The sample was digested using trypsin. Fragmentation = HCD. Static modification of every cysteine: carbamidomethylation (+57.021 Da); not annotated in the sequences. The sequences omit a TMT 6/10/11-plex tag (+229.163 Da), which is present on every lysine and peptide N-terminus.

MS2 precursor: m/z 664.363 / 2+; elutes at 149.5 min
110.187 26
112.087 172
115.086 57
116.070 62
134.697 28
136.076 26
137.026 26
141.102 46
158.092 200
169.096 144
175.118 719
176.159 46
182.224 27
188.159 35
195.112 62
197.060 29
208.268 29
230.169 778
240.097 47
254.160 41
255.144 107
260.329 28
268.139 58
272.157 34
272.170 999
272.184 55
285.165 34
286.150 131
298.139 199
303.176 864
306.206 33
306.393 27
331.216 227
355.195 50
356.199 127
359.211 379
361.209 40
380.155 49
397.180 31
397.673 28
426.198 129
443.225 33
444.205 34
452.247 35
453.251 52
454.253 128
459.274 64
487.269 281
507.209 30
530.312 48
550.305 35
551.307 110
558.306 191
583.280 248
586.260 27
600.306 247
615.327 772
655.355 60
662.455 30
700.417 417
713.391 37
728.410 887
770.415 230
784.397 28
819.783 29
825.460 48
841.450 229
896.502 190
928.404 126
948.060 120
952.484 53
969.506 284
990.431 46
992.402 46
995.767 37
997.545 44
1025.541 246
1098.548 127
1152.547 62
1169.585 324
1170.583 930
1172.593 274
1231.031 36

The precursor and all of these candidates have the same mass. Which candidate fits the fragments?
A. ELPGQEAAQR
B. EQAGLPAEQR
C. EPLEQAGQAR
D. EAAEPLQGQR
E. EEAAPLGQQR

Option B, EQAGLPAEQR. Ion matches (b and y): 5 for A, 15 for B, 3 for C, 5 for D and 5 for E.

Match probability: 0.99
Assignments: 112.09 R-NH3 immonium | 141.10 int. PA-CO | 158.09 y1-NH3 | 169.10 int. PA | 175.12 y1 | 230.17 whole tag | 285.17 y2-H2O | 286.15 y2-NH3 | 298.14 int. PAE | 303.18 y2 | 331.22 a1 | 359.21 b1 | 426.20 int. PAEQ | 459.27 a2 | 487.27 b2 | 530.31 a3 | 558.31 b3 | 583.28 y5-NH3 | 600.31 y5 | 615.33 b4 | 655.36 precursor-H2O^2 | 700.42 a5 | 713.39 y6 | 728.41 b5 | 770.42 y7 | 825.46 b6 | 841.45 y8 | 896.50 b7 | 952.48 y9-NH3 | 969.51 y9 | 997.55 a8 | 1025.54 b8